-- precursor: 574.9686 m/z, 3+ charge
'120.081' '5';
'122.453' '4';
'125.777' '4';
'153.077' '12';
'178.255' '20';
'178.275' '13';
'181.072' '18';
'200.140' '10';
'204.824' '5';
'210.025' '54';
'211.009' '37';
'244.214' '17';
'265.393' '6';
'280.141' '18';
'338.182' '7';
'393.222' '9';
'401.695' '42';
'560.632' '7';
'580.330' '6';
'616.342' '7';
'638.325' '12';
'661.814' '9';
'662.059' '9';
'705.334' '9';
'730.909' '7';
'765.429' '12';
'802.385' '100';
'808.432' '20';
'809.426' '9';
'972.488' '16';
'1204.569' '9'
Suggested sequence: [+43.0058]-HVLSGTLGIPEHTYR (0.85)
Modifications: carbamylation on the N-terminus; Elemental formula: C76H119N23O23; Matched intensity: 51%; Backbone bonds with an ion: 9 of 14; Protein's organism: Mus musculus; Residues whose order the peaks leave open: S4-T6, E11-T13, Y14-R15
Ions assigned:
- y2, 338.182
- y5, 705.334
- y6, 802.385
- y6++, 401.695
- y8, 972.488
- b1, 181.072
- b2, 280.141
- b3, 393.222
- b6, 638.325
- b8, 808.432
- a1, 153.077

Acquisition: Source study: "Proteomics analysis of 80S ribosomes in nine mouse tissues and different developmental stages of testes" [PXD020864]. Species sampled: Mus musculus. Sample conditions: material: brain; time: adult; extract: 80S ribosome (monosome) proteins. The proteins had been digested by trypsin. Instrument: Orbitrap Fusion Lumos (fragmentation by HCD).